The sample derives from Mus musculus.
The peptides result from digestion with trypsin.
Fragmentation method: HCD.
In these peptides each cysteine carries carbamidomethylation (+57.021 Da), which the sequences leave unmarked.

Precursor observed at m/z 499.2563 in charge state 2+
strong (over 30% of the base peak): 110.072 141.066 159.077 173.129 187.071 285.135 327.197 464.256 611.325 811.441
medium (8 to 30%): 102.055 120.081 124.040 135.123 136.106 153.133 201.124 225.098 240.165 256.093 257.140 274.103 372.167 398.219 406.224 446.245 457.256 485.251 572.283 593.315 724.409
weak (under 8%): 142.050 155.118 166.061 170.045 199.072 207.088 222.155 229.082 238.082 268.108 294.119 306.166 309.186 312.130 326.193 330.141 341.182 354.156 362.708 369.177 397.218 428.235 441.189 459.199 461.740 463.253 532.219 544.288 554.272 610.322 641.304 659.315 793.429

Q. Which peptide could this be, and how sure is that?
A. GESLFHSSK[+6.0201] (0.99)

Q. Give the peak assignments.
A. 153.133 y1 | 240.165 y2 | 327.197 y3 | 464.256 y4 | 611.325 y5 | 306.166 y5(2+) | 724.409 y6 | 362.708 y6(2+) | 811.441 y7 | 406.224 y7(2+) | 187.071 b2 | 274.103 b3 | 135.123 y1-18 | 136.106 y1-17 | 222.155 y2-18 | 309.186 y3-18 | 446.245 y4-18 | 593.315 y5-18 | 793.429 y7-18 | 397.218 y7-18(2+) | 461.740 y8-18(2+) | 256.093 b3-18 | 369.177 b4-18 | 159.077 a2 | 173.129 int SL-28 | 201.124 int SL | 207.088 int HS-18 | 225.098 int HS | 257.140 int FH-28 | 285.135 int FH | 294.119 int HSS-18 | 312.130 int HSS | 354.156 int FHS-18 | 372.167 int FHS | 398.219 int LFH | 459.199 int FHSS | 485.251 int SLFH | 102.055 imm E | 110.072 imm H | 120.081 imm F

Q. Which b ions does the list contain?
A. b2 and b3.

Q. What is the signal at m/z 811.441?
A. The ion observed at m/z 811.441 is y7. It represents the last 7 residues (SLFHSSK), charge 1+.

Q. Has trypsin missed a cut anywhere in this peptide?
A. Missed sites: 0.

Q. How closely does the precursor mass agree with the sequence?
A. The computed m/z is 499.2559; the error is therefore +0.9 ppm.